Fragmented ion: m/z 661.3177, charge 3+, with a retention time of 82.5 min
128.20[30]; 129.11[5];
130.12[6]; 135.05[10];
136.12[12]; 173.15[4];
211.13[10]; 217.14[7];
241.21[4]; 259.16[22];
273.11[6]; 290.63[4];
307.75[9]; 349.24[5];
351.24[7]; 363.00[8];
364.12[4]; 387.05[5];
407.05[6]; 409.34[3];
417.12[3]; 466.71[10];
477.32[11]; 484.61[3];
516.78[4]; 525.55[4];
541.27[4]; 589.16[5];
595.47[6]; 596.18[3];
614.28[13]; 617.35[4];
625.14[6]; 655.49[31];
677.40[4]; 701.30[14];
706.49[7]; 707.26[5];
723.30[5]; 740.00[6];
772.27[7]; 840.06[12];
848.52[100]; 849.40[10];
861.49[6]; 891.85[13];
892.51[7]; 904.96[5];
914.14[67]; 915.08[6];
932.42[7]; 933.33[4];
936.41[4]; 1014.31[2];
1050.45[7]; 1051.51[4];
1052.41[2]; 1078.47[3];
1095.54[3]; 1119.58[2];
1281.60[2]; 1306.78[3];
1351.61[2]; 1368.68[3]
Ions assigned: [(349.24, "y3"), (477.32, "y4"), (614.28, "y5"), (307.75, "y5²⁺"), (701.30, "y6"), (351.24, "y6²⁺"), (772.27, "y7"), (932.42, "y8"), (466.71, "y8²⁺"), (1095.54, "y9"), (848.52, "y14²⁺"), (914.14, "y15²⁺"), (677.40, "b5"), (1050.45, "b8"), (1281.60, "b10"), (1368.68, "b11"), (1351.61, "b11-NH3"), (128.20, "a1"), (259.16, "a2"), (655.49, "precursor-H2O³⁺"), (136.12, "imm Y"), (933.33, "y8 13C"), (1051.51, "b8 13C")]
Top hit: [Acetyl]-LMSFRPIYC[Carbamidomethyl]ASHQSSR (0.85); or something unlisted (0.15)
Mass error: +0.7 ppm
Bonds covered: 10 of 15
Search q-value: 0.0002
Protein match: Crystallin, beta A1, like 1 (cryba1l1, A0A8M1N5I8)
Location: 103-118
Organism: Danio rerio
Measured neutral mass: 1980.931 Da
Residues whose order the peaks leave open: S3-R5, P6-I7, S14-R16

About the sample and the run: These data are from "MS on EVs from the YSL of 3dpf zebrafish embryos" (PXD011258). Taxonomy: Danio rerio. Recorded for this sample: material: extracellular vesicles. Digestion of the proteins employed trypsin. Run on LTQ Orbitrap, fragmented with HCD. Fragment tolerance: 0.5 m/z.